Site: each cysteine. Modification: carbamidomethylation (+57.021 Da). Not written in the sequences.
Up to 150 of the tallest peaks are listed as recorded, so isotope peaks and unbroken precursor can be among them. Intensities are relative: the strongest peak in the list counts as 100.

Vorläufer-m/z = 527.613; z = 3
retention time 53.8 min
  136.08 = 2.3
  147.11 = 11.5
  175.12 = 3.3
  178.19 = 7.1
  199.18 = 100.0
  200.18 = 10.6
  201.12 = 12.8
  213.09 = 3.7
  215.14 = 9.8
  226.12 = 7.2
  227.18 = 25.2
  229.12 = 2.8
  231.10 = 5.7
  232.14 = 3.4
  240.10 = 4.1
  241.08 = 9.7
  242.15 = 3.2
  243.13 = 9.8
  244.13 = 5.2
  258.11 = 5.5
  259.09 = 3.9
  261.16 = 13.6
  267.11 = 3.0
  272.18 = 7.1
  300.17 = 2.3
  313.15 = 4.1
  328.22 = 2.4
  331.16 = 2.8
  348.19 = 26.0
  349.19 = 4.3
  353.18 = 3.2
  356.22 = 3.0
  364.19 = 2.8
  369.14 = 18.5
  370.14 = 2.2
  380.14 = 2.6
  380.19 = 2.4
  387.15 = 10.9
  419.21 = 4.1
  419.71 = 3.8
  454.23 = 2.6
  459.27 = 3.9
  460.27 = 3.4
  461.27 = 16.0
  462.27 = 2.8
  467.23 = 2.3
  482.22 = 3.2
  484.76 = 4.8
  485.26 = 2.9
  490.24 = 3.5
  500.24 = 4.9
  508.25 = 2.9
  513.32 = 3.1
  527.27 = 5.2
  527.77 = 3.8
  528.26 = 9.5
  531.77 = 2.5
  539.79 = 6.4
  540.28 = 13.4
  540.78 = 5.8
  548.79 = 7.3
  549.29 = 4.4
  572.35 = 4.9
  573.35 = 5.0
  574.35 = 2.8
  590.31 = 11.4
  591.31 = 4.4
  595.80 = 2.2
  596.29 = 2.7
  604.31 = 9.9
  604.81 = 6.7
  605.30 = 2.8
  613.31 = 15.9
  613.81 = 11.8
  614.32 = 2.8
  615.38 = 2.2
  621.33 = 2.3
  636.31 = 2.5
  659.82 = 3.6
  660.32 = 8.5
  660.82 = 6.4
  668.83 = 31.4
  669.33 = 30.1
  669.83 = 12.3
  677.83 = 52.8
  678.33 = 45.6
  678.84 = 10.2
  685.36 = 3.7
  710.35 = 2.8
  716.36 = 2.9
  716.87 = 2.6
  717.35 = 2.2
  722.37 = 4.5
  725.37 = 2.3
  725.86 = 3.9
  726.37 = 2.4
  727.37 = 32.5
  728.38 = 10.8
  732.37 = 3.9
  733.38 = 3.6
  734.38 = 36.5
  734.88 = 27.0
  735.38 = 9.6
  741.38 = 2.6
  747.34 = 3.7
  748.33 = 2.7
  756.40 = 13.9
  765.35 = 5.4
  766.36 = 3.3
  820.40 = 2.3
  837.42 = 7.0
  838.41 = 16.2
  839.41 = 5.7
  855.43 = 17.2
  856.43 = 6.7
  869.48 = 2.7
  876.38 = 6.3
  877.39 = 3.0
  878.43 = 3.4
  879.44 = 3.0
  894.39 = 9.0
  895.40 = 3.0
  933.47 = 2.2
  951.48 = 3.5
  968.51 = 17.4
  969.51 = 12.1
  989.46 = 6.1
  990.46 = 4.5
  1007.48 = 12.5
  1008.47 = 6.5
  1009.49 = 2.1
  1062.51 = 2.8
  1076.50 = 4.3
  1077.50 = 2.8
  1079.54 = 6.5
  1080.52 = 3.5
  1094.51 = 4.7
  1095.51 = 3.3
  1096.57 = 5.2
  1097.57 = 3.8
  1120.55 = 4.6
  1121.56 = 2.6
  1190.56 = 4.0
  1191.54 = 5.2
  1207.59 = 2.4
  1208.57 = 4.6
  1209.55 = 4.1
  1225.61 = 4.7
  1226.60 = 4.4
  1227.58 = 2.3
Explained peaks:
147.11,y_1
261.16,y_2
348.19,y_3
461.27,y_4
590.31,y_5
727.37,y_6
364.19,y_6 2+
855.43,y_7
968.51,y_8
484.76,y_8 2+
1096.57,y_9
548.79,y_9 2+
1225.61,y_10
677.83,y_11 2+
734.38,y_12 2+
227.18,b_2
356.22,b_3
613.31,b_5
1120.55,b_9
244.13,y_2-NH3
331.16,y_3-NH3
710.35,y_6-NH3
838.41,y_7-NH3
419.21,y_7-H2O 2+
1079.54,y_9-NH3
539.79,y_9-H2O 2+
540.28,y_9-NH3 2+
1207.59,y_10-H2O
604.31,y_10-H2O 2+
668.83,y_11-H2O 2+
725.37,y_12-H2O 2+
725.86,y_12-NH3 2+
596.29,b_5-NH3
199.18,a_2
328.22,a_3
201.12,internal-IS
215.14,internal-LE-CO
231.10,internal-EE-CO
240.10,internal-EQ-H2O
241.08,internal-EE-H2O
242.15,internal-QL
243.13,internal-LE
258.11,internal-EQ
259.09,internal-EE
267.11,internal-HE
369.14,internal-EEQ-H2O
380.19,internal-HEI
387.15,internal-EEQ
500.24,internal-LEEQ
508.25,internal-LQHE
200.18,a_2 M+1
349.19,y_3 M+1
370.14,internal-EEQ-H2O M+1
419.71,y_7-H2O 2+ M+1
462.27,y_4 M+1
485.26,y_8 2+ M+1
540.78,y_9-NH3 2+ M+1
549.29,y_9 2+ M+1
591.31,y_5 M+1
604.81,y_10-H2O 2+ M+1
605.30,y_10-H2O 2+ M+2
614.32,b_5 M+1
669.33,y_11-H2O 2+ M+1
669.83,y_11-H2O 2+ M+2
678.33,y_11 2+ M+1
678.84,y_11 2+ M+2
728.38,y_6 M+1
734.88,y_12 2+ M+1
735.38,y_12 2+ M+2
839.41,y_7-NH3 M+1
856.43,y_7 M+1
969.51,y_8 M+1
1097.57,y_9 M+1
1121.56,b_9 M+1
Peptide: LLEEQLQHEISNK (prob. 0.99)
Formula: C68H113N19O24 | Share of listed intensity explained: 73% | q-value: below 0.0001 | From protein: Kinectin (KTN1, Q86UP2) | Protein positions: 684-696 | Taxon: Homo sapiens

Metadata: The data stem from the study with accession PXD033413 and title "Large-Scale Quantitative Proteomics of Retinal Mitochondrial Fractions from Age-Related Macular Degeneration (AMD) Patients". Sample: Homo sapiens. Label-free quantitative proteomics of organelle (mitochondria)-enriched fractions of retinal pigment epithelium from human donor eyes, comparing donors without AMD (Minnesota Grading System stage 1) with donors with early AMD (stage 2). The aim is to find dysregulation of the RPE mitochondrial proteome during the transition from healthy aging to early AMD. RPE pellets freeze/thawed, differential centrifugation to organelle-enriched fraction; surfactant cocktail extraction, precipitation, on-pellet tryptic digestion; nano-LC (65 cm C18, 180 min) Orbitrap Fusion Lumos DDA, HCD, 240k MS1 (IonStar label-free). Sample conditions: material: retinal pigment epithelium, organelle-enriched fraction; clinical group: no AMD (Minnesota Grading System stage 1). The enzyme used for digestion was trypsin. Measurements were performed with Orbitrap Fusion Lumos as the instrument.